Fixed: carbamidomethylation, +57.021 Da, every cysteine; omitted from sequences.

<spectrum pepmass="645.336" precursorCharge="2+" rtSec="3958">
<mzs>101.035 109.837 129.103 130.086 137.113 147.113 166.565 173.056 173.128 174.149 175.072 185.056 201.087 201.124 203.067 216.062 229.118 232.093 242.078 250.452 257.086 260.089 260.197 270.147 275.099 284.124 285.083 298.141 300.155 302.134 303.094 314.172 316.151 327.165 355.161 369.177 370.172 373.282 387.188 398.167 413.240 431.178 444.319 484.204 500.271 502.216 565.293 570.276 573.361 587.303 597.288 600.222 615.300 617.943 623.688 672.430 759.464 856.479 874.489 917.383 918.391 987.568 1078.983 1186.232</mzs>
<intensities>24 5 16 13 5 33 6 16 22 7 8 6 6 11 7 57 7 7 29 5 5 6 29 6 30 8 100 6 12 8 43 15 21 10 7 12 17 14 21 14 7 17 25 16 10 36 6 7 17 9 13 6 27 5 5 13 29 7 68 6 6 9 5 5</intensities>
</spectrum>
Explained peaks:
b1+	101.035
y1-H2O+	129.103
y1-NH3+	130.086
y1+	147.113
int. SL-CO	173.128
int. DS-CO	175.072
int. DS-H2O	185.056
int. EA	201.087
int. SL	201.124
int. DS	203.067
b2+	216.062
int. LD	229.118
y2+	260.197
a3+	275.099
int. DSV-H2O	284.124
b3-H2O+	285.083
int. DSL-H2O	298.141
int. VEA	300.155
int. DSV	302.134
b3+	303.094
int. EAL	314.172
int. DSL	316.151
y3+	373.282
int. SVEA	387.188
b4-H2O+	398.167
int. VEAL	413.240
int. DSLD	431.178
y4+	444.319
y5+	573.361
b6-H2O+	600.222
y6+	672.430
y7+	759.464
y8-H2O+	856.479
y8+	874.489
b9+	917.383
b9+ M+1	918.391
y9+	987.568
First choice: [Carbamyl]-GDSLDSVEALIK
Est. probability: 0.50
Other candidates: [Carbamyl]-GDSLDSVEALLK (prob. 0.50)
Precursor neutral mass: 1288.657 Da

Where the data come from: Organism of origin: Homo sapiens. Sample details: clinical group: histologically normal; time: adult; material: kidney; extract: basic reversed-phase peptide fractionation; method: basic reversed-phase fractionation, LTQ Orbitrap Velos; fraction: 03. Cleaved with trypsin. Acquired with HCD fragmentation.